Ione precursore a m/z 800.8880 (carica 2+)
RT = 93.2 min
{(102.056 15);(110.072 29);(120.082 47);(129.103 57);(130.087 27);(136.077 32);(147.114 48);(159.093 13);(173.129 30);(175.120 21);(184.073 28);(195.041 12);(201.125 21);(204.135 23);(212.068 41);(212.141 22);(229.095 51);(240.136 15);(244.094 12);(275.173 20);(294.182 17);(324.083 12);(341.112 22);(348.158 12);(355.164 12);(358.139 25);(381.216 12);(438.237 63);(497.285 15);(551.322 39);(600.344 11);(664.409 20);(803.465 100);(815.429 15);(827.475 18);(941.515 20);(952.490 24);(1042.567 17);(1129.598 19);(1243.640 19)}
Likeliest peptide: NNENSTNYLLGSFK, probability 0.99
Modified residues: none; Elemental formula: C69H105N19O25; Monoisotopic mass: 1599.7529 Da; Precursor mass error: +5.3 ppm; Share of listed intensity explained: 59%; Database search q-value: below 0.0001; Source protein: MHD domain-containing protein (CAALFM_C400420CA, A0A1D8PL12); Location: 189-202; Measured neutral mass: 1599.761 Da; Residues whose order the peaks leave open: none
Assignments: 438.237 is y4; 129.103 is y1-H2O; 229.095 is b2; 147.114 is y1; 120.082 is immonium F; 212.068 is b2-NH3; 551.322 is y5; 136.077 is immonium Y; 130.087 is y1-NH3; 358.139 is b3; 341.112 is b3-NH3; 941.515 is y8; 664.409 is y6; 1129.598 is y10; 1243.640 is y11; 827.475 is y7; 1042.567 is y9; 294.182 is y2; 102.056 is immonium E; 381.216 is y3; 244.094 is internal-NE

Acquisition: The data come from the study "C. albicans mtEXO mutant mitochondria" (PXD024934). Source organism: Candida albicans. Experimental condition: material: isolated mitochondria; extract: FASP trypsin digest. Protein digestion was performed with trypsin. Which instrument and fragmentation? LTQ Orbitrap Elite and HCD.